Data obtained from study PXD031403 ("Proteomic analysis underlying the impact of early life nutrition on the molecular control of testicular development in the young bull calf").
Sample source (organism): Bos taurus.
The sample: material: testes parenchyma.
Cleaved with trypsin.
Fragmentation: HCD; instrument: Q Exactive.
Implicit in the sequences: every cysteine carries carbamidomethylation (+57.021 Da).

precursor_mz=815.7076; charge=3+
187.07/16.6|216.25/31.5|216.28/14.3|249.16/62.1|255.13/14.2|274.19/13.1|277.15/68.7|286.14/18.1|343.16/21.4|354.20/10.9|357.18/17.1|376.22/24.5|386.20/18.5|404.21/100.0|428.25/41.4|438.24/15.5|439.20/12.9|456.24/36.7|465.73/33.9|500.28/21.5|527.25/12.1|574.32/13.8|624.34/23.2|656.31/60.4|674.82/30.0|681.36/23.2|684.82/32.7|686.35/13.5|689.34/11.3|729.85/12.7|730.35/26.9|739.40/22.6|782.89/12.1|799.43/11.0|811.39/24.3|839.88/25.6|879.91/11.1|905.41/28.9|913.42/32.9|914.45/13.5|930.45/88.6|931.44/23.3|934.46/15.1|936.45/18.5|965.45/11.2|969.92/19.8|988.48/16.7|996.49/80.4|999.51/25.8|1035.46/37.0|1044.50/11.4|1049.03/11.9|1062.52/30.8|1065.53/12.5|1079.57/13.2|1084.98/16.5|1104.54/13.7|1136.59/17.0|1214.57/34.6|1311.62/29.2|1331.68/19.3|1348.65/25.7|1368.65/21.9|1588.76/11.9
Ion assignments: 274.19 -> y2 +VR; 500.28 -> y4 +PE; 686.35 -> y6 +GE; 799.43 -> y7 +L; 1065.53 -> y9 +HE; 1348.65 -> y12 +PGE; 674.82 -> y12++; 839.88 -> y15++ +SDQ; 905.41 -> y16++ +M; 969.92 -> y17++ +E; 1035.46 -> y18++ +M; 1084.98 -> y19++ +V; 277.15 -> b2 +LY; 376.22 -> b3 +V; 386.20 -> y3-NH3; 729.85 -> y13-H2O++; 730.35 -> y13-NH3++; 249.16 -> a2
Likeliest peptide: LYVMEMSDQPGEHELGEPEVR
Reliability: 0.99
Could also be: none in contention
PTMs: none | Calculated mass: 2444.0988 Da | Mass error: +0.9 ppm | Bonds covered: 11 of 20 | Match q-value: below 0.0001 | Taxon: Bos taurus